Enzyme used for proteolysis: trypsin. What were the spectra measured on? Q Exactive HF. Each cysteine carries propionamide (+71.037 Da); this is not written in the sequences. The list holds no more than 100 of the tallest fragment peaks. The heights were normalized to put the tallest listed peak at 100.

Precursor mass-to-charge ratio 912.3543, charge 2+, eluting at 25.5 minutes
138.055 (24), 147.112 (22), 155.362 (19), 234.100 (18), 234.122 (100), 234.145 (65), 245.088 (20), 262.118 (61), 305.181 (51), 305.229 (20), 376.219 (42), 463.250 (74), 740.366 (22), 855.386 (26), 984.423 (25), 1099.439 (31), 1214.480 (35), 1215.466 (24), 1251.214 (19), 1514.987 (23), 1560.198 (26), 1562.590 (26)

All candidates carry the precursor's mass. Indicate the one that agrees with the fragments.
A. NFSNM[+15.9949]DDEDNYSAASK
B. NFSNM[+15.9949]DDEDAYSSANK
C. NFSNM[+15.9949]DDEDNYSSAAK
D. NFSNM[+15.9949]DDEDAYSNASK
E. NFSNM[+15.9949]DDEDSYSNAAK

A

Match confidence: 0.99
Peak annotations: 147.112 y1 | 234.122 a2 | 234.145 y2 | 245.088 b2-17 | 262.118 b2 | 305.181 y3 | 376.219 y4 | 463.250 y5 | 740.366 y7 | 855.386 y8 | 984.423 y9 | 1099.439 y10 | 1214.480 y11 | 1562.590 y14